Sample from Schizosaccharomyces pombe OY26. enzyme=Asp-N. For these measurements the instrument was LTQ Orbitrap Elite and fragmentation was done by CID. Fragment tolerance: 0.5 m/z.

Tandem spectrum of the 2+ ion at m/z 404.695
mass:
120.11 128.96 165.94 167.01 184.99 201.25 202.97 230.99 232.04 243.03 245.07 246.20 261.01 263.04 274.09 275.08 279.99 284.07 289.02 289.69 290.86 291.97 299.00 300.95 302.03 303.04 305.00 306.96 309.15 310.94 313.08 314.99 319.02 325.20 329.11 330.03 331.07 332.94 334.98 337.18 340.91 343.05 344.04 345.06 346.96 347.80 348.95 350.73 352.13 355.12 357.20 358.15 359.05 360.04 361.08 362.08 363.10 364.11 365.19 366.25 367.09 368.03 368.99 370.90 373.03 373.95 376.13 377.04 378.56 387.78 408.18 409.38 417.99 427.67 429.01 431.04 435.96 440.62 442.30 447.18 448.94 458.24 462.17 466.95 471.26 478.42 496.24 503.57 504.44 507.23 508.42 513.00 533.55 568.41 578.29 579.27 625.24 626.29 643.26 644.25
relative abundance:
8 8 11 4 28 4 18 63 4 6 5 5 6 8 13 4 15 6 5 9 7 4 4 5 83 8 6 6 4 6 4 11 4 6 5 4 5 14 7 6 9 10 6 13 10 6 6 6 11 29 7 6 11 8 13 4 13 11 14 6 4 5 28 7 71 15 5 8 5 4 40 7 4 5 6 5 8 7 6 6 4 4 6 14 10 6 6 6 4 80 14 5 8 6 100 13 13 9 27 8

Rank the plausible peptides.
1. DDAVKNF (confidence 0.99)

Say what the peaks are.
mz,ion
120.11,imm(F)
165.94,y1
202.97,a2
230.99,b2
263.04,y2-17
274.09,a3
279.99,y2
284.07,b3-18
289.69,y5^2+
302.03,b3
408.18,y3
507.23,y4
508.42,y4 13C
578.29,y5
579.27,y5 13C
625.24,b6-18
643.26,b6
644.25,b6 13C

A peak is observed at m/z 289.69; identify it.
Peak m/z 289.69 -> y5^2+: the last 5 residues (AVKNF), charge 2+.